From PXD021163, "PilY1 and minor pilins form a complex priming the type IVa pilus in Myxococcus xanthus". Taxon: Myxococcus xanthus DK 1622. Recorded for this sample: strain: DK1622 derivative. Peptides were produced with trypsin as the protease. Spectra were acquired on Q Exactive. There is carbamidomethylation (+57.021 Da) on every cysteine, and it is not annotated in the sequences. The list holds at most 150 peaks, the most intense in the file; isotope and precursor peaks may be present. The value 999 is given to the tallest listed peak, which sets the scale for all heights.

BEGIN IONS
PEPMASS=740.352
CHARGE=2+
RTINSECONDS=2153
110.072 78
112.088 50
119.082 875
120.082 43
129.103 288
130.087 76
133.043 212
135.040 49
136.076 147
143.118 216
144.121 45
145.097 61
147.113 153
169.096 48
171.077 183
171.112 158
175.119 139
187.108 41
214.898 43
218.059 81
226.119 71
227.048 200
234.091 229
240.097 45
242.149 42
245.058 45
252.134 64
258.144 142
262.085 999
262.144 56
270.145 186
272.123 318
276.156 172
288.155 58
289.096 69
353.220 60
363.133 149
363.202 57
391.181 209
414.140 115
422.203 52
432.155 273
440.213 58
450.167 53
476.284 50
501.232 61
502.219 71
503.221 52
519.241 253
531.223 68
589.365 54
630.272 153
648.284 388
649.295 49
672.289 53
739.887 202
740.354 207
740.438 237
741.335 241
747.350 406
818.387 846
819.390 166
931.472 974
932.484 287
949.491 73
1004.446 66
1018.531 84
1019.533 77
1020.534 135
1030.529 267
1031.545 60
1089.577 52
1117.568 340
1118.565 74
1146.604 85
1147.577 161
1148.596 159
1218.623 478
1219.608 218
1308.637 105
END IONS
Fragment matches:
y1 +K	147.113
y2 +E	276.156
y3 +D	391.181
y4 +Q	519.241
y5 +E	648.284
y6 +V	747.350
y7 +A	818.387
y8 +L	931.472
y9 +V	1030.529
y10 +S	1117.568
y11 +T	1218.623
b2 +TC	262.085
b3 +T	363.133
b4 +S	450.167
y1-H2O	129.103
y1-NH3	130.087
y2-H2O	258.144
y4-H2O	501.232
y4-NH3	502.219
y5-H2O	630.272
b4-H2O	432.155
b5-H2O	531.223
a2	234.091
precursor++	740.354
internal AV-CO	143.118
internal SV-H2O	169.096
internal AV	171.112
internal SV	187.108
internal TSV-H2O	270.145
internal TSV	288.155
immonium C(cam)	133.043
internal AV-CO isotope	144.121
y7 isotope	819.390
y10 isotope	1118.565
Peptide call: TCTSVLAVEQDEK
Certainty: confident
Chemical formula: C60H102N16O25S
Calculated monoisotopic mass: 1478.6923 Da
Explained intensity: 61%
Protein match: RlmI-like PUA domain-containing protein (MXAN_1988, Q1DAV0)
Species: Myxococcus xanthus
Precursor neutral mass: 1478.689 Da
Order taken from the database: T1-C2